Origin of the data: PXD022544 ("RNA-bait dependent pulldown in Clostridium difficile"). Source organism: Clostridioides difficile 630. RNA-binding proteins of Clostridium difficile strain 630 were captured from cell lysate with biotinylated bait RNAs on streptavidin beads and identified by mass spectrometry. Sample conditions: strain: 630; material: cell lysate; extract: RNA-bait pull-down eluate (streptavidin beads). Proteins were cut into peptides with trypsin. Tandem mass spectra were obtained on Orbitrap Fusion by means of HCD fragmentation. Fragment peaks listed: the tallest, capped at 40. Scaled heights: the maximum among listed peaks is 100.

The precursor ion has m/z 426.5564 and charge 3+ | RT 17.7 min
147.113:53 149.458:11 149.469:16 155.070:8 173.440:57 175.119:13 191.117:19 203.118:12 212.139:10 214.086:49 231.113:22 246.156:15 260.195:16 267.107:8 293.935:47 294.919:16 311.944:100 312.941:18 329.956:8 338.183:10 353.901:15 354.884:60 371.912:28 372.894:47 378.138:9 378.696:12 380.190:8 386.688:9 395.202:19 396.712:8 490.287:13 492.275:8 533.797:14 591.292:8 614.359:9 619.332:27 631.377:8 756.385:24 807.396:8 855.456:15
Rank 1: FM[Oxidation]KVHEETLK (secure, 99%)
Modified residues: oxidation on M2
Monoisotopic mass: 1276.6486 Da
Precursor error: -0.9 ppm
Intensity explained: 22%
Residues the ladder does not order: F1-M2, E7-T8
Fragment annotation:
147.113 53 y1
149.458 11 ?
149.469 16 ?
155.070 8 ?
173.440 57 ?
175.119 13 ?
191.117 19 ?
203.118 12 ?
212.139 10 ?
214.086 49 ?
231.113 22 b2-CH4SO
246.156 15 ?
260.195 16 y2
267.107 8 ?
293.935 47 ?
294.919 16 ?
311.944 100 ?
312.941 18 ?
329.956 8 ?
338.183 10 ?
353.901 15 ?
354.884 60 ?
371.912 28 ?
372.894 47 ?
378.138 9 ?
378.696 12 y6^2
380.190 8 ?
386.688 9 ?
395.202 19 ?
396.712 8 ?
490.287 13 y4
492.275 8 y8^2
533.797 14 ?
591.292 8 ?
614.359 9 ?
619.332 27 y5
631.377 8 ?
756.385 24 y6
807.396 8 ?
855.456 15 y7